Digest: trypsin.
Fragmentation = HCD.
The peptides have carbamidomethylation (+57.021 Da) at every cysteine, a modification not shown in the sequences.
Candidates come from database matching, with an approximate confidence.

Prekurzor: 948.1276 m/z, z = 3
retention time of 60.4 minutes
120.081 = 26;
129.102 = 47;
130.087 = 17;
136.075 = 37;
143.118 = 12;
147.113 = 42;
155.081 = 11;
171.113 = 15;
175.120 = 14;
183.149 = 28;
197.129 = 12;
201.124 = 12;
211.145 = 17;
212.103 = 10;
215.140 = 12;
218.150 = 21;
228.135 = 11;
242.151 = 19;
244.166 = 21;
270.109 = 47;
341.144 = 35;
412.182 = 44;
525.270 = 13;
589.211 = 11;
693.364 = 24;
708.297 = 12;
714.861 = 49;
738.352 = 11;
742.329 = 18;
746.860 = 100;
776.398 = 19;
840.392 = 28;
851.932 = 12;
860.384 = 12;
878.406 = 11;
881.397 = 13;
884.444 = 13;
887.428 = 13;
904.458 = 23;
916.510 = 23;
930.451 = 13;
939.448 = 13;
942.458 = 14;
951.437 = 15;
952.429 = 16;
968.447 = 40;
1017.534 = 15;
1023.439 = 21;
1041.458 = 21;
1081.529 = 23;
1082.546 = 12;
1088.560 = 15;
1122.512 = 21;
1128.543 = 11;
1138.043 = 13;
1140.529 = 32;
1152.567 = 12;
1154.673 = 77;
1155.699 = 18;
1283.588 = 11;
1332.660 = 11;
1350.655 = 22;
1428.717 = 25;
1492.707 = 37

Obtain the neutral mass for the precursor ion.
2841.361 Da = 3 × (m/z − 1.00728).

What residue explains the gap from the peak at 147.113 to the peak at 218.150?
For a gap of 71.037, the match is alanine (A), with residue mass 71.037.

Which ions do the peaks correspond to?
147.11: y1 +K; 218.15: y2 +A; 693.36: y6; 840.39: y7 +M(+15.99); 968.45: y8 +Q; 1081.53: y9 +I; 1152.57: y10 +A; 1492.71: y14; 746.86: y14²⁺; 851.93: y16²⁺ +PI; 171.11: b2 +GI; 242.15: b3 +A; 878.41: b9; 1041.46: b10 +Y; 1140.53: b11 +V; 1350.66: b13 +PI; 129.10: y1-H2O; 130.09: y1-NH3; 201.12: y2-NH3; 776.40: y7-CH4SO; 412.18: y7-NH3²⁺; 904.46: y8-CH4SO; 951.44: y8-NH3; 1017.53: y9-CH4SO; 1428.72: y14-CH4SO; 714.86: y14-CH4SO²⁺; 738.35: y14-NH3²⁺; 860.38: b9-H2O; 1023.44: b10-H2O; 1122.51: b11-H2O; 1332.66: b13-H2O; 143.12: a2; 942.46: parent-NH3³⁺; 155.08: internal-PG; 183.15: internal-PI-CO; 197.13: internal-VP; 211.15: internal-PI; 270.11: internal-PGD; 341.14: internal-PGDA; 525.27: internal-PGDAAI; 136.08: imm(Y)

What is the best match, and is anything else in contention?
GIAATGYDEYVPIPGDAAIQM(+15.99)SQM(+15.99)LAK (confidence 99%)

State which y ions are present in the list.
y1, y2, y6, y7, y8, y9, y10, y14 and y16.

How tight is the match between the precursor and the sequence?
That is an error of +1.6 ppm, since the calculated m/z is 948.1261.

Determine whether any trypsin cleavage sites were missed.
No.